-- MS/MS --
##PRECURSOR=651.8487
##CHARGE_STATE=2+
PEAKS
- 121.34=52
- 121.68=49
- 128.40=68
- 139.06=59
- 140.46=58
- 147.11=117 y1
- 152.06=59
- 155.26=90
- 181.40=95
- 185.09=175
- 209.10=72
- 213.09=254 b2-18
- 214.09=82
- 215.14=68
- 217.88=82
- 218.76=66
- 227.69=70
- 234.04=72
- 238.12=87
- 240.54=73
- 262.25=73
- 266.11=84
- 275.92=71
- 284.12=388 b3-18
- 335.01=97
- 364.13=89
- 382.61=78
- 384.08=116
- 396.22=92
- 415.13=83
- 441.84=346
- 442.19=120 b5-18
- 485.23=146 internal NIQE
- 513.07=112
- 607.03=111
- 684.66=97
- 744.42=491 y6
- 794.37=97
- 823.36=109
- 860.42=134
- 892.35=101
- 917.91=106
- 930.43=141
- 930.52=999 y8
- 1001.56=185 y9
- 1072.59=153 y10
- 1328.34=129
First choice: ETAASVNIQEIK
Confidence in the match: 90%
PTMs: none | Molecular formula: C55H95N15O21 | Theoretical neutral mass: 1301.6827 Da | Error: +0.1 ppm | Explained intensity: 44% | Bonds covered: 5 of 11

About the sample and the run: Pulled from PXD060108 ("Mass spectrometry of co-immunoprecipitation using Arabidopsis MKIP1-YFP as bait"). The sample was taken from Arabidopsis thaliana. Recorded for this sample: strain: Col-0; extract: anti-YFP co-immunoprecipitate. Enzyme: trypsin. Instrument = Q Exactive. Fragments with a clear isotope pattern were recalculated as singly charged ions.